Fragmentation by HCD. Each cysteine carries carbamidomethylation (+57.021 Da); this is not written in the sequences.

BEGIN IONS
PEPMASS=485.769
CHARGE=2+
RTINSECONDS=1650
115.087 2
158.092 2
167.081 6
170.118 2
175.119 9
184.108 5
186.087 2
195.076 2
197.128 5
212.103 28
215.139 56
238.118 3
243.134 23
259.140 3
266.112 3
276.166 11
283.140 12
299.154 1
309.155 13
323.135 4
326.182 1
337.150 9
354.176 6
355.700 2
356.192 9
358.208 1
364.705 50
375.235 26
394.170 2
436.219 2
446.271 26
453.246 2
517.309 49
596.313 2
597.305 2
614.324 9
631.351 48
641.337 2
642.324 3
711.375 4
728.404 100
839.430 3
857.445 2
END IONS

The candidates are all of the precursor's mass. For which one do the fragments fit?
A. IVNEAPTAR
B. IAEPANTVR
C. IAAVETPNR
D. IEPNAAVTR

(D)

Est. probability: 99%
Identified fragments:
  158.092 y1-NH3
  175.119 y1
  184.108 internal PN-CO
  186.087 internal NA
  212.103 internal PN
  215.139 a2
  243.134 b2
  259.140 y2-NH3
  276.166 y2
  283.140 internal PNA
  354.176 internal PNAA
  355.700 y7-H2O++
  356.192 y7-NH3++
  358.208 y3-NH3
  364.705 y7++
  375.235 y3
  436.219 b4-H2O
  446.271 y4
  453.246 internal PNAAV
  517.309 y5
  614.324 y6-NH3
  631.351 y6
  711.375 y7-NH3
  728.404 y7
  839.430 y8-H2O
  857.445 y8